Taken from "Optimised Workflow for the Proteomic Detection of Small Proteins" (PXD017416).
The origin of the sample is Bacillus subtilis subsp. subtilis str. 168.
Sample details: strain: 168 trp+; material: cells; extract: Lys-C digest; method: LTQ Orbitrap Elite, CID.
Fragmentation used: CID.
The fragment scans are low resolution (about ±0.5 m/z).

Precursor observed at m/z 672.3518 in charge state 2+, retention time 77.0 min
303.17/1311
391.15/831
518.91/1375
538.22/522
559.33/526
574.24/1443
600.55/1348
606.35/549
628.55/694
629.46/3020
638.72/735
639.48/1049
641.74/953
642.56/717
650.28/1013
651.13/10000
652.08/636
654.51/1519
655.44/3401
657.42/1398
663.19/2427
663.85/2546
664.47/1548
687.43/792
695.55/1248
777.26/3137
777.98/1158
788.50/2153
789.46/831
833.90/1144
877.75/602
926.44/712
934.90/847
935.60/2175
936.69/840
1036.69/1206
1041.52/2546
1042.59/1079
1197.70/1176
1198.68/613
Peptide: (+43.01)-TYTFTIRDGVK
Posterior probability: 85%
PTMs: carbamylation on the N-terminus | Error: +0.7 ppm | Bonds covered: 9 of 10 | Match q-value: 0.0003 | Source protein: Oligopeptide-binding protein OppA (oppA, P24141) | Position in protein: 99-109 | Precursor neutral mass: 1342.689 Da | Order not fixed by the main ion series: G9-V10
What each peak is: 303.17 y3, 574.24 y5, 687.43 y6, 788.50 y7, 935.60 y8, 1036.69 y9, 518.91 y9(2+), 600.55 y10(2+), 657.42 b5, 926.44 b7, 1041.52 b8, 1197.70 b10, 391.15 b3-H2O, 538.22 b4-H2O, 663.19 prec-H2O(2+), 789.46 y7 iso1, 936.69 y8 iso1, 1042.59 b8 iso1, 1198.68 b10 iso1